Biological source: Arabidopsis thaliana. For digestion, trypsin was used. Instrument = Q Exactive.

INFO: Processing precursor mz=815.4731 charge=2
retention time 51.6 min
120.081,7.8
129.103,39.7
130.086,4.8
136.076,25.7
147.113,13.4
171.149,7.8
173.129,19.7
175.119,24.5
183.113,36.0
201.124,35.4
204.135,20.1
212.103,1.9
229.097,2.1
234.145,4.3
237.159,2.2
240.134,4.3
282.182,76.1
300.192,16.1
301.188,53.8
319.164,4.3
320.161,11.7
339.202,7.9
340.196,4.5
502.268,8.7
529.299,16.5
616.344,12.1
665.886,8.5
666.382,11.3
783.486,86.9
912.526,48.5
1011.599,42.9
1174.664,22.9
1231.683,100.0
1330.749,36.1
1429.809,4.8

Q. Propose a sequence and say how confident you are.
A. VTVVGYVEPNKVVAR
Reliability: secure, 99%

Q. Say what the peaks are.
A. 175.119 y1, 783.486 y7, 912.526 y8, 1011.599 y9, 1174.664 y10, 1231.683 y11, 616.344 y11++, 1330.749 y12, 1429.809 y13, 201.124 b2, 300.192 b3, 183.113 b2-H2O, 282.182 b3-H2O, 173.129 a2, 212.103 int. PN, 320.161 int. VGY, 340.196 int. PNK, 136.076 imm Y

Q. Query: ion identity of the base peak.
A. m/z 1231.683 is labelled y11, which refers to the last 11 residues (GYVEPNKVVAR), charge 1+.

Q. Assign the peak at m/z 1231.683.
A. The m/z 1231.683 peak is y11, meaning the last 11 residues (GYVEPNKVVAR), charge 1+.

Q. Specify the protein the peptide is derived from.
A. Heavy metal-associated isoprenylated plant protein 25 (HIPP25, O49613), residues 64 to 78 (not unique: other genes encoding it, 1).

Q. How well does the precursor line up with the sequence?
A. The calculated m/z comes out at 815.4698, for an error of +4.1 ppm.